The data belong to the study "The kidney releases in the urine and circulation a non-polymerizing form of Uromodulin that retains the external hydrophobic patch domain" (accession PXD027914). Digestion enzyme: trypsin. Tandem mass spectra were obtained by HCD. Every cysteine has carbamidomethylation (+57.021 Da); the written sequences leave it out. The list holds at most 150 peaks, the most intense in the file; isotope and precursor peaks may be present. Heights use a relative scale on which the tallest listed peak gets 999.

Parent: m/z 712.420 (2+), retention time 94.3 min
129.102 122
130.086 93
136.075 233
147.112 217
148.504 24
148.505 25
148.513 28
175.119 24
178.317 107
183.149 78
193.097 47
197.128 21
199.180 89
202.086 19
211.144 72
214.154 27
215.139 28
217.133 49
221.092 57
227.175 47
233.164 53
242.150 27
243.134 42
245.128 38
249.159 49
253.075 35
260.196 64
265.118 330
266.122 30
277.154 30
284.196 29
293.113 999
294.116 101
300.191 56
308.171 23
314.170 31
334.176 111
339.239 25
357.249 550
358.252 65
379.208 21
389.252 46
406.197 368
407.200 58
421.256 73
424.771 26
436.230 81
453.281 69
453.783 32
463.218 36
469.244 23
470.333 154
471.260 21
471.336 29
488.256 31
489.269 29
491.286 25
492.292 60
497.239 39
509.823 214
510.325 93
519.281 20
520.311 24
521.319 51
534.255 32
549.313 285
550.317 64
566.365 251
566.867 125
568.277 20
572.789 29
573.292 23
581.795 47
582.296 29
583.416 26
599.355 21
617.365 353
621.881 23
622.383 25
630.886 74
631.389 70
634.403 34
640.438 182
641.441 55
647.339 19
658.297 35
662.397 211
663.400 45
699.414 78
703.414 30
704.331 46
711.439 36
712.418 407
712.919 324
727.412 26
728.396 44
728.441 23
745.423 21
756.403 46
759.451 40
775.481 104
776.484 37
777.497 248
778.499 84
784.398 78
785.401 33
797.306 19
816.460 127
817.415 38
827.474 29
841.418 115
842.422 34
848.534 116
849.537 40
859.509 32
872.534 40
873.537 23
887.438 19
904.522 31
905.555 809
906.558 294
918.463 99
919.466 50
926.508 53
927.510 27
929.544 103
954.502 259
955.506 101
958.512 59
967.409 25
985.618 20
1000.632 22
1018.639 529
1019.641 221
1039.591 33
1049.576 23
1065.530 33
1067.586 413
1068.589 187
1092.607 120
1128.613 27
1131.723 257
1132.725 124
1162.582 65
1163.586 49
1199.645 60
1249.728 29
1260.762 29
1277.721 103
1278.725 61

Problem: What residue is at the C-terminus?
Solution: It is lysine (K).

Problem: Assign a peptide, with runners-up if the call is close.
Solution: YEILGAHGILPLK [0.99]

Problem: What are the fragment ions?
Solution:
293.113 → b2
905.555 → y9
357.249 → y3
1018.639 → y10
1067.586 → b10
712.418 → precursor^2
406.197 → b3
265.118 → a2
712.919 → precursor^2 iso1
906.558 → y9 iso1
954.502 → b9
1131.723 → y11
566.365 → y11^2
777.497 → y7
136.075 → Y immonium
1019.641 → y10 iso1
147.112 → y1
509.823 → y10^2
1068.589 → b10 iso1
640.438 → y6
470.333 → y4
566.867 → y11^2 iso1
1132.725 → y11 iso1
129.102 → y1-18
848.534 → y8
841.418 → b8
1277.721 → b12
294.116 → b2 iso1
955.506 → b9 iso1
510.325 → y10^2 iso1
130.086 → y1-17
199.180 → IL-28 internal
778.499 → y7 iso1
183.149 → LP-28 internal
784.398 → b7
630.886 → y12^2
421.256 → HGIL internal
211.144 → LP internal
631.389 → y12^2 iso1
453.281 → y9^2
358.252 → y3 iso1
260.196 → y2
1278.725 → b12 iso1
407.200 → b3 iso1
641.441 → y6 iso1
926.508 → a9
227.175 → IL internal
389.252 → y7^2
756.403 → a7
243.134 → EI internal
849.537 → y8 iso1
842.422 → b8 iso1
785.401 → b7 iso1
1039.591 → a10
453.783 → y9^2 iso1
266.122 → GAH internal
703.414 → precursor-18^2
471.336 → y4 iso1
1249.728 → a12
1260.762 → y12
284.196 → ILG internal
215.139 → EI-28 internal
927.510 → a9 iso1
242.150 → LGA internal
583.416 → y5
424.771 → y8^2
491.286 → a4
622.383 → y12-18^2 iso1
339.239 → y3-18
1049.576 → b10-18
621.881 → y12-18^2
308.171 → HGI internal
379.208 → LGAH internal
519.281 → b4
647.339 → b6
Further peaks fit a co-eluting peptide: GYIYIAQPPLYK [z=2] - b2 221.092, b3 334.176, b4 497.239, y4 520.311, y5 617.365, y6 745.423, y7 816.460, y8 929.544, y9 1092.607